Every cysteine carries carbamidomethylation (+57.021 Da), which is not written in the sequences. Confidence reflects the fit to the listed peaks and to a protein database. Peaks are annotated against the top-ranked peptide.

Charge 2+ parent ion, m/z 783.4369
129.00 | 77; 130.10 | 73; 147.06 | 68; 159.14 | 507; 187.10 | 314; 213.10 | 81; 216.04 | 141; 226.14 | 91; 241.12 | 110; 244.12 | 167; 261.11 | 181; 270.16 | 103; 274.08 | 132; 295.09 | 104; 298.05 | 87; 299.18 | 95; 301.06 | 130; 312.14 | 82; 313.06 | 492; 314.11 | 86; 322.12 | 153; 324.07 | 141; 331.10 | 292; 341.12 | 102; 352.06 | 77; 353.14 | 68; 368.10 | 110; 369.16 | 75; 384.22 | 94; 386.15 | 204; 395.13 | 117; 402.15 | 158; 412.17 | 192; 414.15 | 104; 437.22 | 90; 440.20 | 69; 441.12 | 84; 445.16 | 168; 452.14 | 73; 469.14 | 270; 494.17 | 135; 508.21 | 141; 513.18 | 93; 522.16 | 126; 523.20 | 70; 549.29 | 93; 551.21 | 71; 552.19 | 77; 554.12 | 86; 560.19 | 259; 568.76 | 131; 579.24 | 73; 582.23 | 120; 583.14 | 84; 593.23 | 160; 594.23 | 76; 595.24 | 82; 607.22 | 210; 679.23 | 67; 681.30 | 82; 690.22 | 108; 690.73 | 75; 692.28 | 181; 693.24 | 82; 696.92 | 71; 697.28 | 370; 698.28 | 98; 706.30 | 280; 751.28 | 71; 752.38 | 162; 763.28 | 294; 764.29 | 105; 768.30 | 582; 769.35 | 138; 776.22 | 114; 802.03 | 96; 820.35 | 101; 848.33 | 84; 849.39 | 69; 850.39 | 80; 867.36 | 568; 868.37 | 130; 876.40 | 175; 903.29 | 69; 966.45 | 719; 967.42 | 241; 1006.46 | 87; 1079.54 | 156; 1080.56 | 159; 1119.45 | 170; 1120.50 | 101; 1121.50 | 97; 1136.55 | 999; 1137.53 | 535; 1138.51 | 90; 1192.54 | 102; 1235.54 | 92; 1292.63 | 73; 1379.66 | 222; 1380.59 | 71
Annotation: y1 +K at 147.06 | y2 +N at 261.11 | y4 +AI at 445.16 | y5 +D at 560.19 | y6 +H at 697.28 | y7 +A at 768.30 | y8 +V at 867.36 | y9 +V at 966.45 | y10 +I at 1079.54 | y11 +G at 1136.55 | y11++ at 568.76 | y12 +V at 1235.54 | y13 +G at 1292.63 | y14 +S at 1379.66 | b2 +SV at 187.10 | b3 +S at 274.08 | b4 +G at 331.10 | b11 at 1006.46 | b13 +DA at 1192.54 | y1-H2O at 129.00 | y6-H2O at 679.23 | y7-NH3 at 751.28 | y8-NH3 at 850.39 | b4-H2O at 313.06 | b5-H2O at 412.17 | b6-H2O at 469.14 | b7-H2O at 582.23 | b8-H2O at 681.30 | a2 at 159.14 | a5 at 402.15 | y6 M+1 at 698.28 | y7 M+1 at 769.35 | y8 M+1 at 868.37 | y9 M+1 at 967.42 | y11 M+1 at 1137.53 | y14 M+1 at 1380.59
Potential peptides:
1) SVSGVGIVVAHDAINK, 0.99
Molecular formula: C68H116N20O22; Intensity explained: 55%; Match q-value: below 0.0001; Protein match: Phosphoglycerate mutase (Tery_2181, Q113B2); Location: 376-391; Protein's organism: Trichodesmium erythraeum; Measured neutral mass: 1564.859 Da

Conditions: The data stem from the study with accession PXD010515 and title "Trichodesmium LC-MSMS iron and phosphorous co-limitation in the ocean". The specimen is from Trichodesmium erythraeum IMS101. Sample conditions: strain: IMS101. Protein digestion was performed with trypsin. Note that the instrument was Orbitrap Fusion. Low-resolution MS/MS; allow 0.5 m/z on fragment masses.